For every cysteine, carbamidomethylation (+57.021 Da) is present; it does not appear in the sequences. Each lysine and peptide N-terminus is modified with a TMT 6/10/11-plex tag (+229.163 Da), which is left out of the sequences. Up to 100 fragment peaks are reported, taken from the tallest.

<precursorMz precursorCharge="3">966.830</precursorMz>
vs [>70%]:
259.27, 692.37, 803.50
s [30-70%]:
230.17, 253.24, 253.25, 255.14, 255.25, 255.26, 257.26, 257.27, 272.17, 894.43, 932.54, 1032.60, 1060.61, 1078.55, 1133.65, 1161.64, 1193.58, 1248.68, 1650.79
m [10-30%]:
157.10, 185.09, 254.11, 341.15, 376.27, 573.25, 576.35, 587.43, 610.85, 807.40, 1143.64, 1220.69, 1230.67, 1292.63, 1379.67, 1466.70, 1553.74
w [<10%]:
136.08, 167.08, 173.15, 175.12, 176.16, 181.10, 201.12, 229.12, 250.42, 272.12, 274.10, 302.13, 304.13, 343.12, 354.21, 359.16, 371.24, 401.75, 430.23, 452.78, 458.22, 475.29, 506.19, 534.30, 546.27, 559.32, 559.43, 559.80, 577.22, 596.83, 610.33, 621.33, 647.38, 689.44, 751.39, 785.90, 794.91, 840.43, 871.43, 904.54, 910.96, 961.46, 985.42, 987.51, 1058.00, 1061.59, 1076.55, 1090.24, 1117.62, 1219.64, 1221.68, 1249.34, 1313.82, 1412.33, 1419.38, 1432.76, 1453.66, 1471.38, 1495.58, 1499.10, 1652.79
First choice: KTDEQTSPSSSVDIASDASYVPR
How sure: 99%
Modified residues: only the fixed ones
Elemental formula: C117[13C]8H202N30[15N]2O46
Calculated mass: 2897.4660 Da
Matched intensity: 63%
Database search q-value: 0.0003
Protein: [acyl-carrier-protein] S-malonyltransferase (MGAL_10B032692, A0A8B6FQY5)
Location: 35-57
Neutral mass: 2897.468 Da
Order taken from the database: T2-D3, I14-A15
Peak annotations: 692.37 (y6); 803.50 (b3); 1193.58 (y11); 1060.61 (b5); 1078.55 (y10); 1248.68 (b7); 230.17 (whole tag); 932.54 (b4); 1161.64 (b6); 1650.79 (y16); 1032.60 (a5); 272.17 (y2); 894.43 (y8); 255.14 (y2-NH3); 1133.65 (a6); 1230.67 (b7-H2O); 573.25 (int PSSSVD); 1379.67 (y13); 1143.64 (b6-H2O); 185.09 (int SP); 587.43 (b1); 1220.69 (a7); 1466.70 (y14); 1553.74 (y15); 157.10 (int SP-CO); 254.11 (int SPS-H2O); 807.40 (y7); 1292.63 (y12); 341.15 (int EQT-H2O); 904.54 (a4); 621.33 (y5); 1432.76 (b9); 302.13 (int SVD); 354.21 (y3-NH3); 272.12 (int SPS); 136.08 (imm(Y)); 175.12 (y1); 910.96 (b13++); 201.12 (int DI-CO); 458.22 (int PSSSV); 371.24 (y3); 274.10 (int ASD); 559.43 (a1); 229.12 (int DI); 751.39 (b10-H2O++); 359.16 (int EQT); 167.08 (int SP-H2O); 794.91 (b11-H2O++); 534.30 (y4)

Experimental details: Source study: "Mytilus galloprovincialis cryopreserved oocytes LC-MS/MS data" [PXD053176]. The sample material stems from Mytilus galloprovincialis. Enzymatic digestion was performed using trypsin. Measurements were performed with LTQ Orbitrap Elite as the instrument.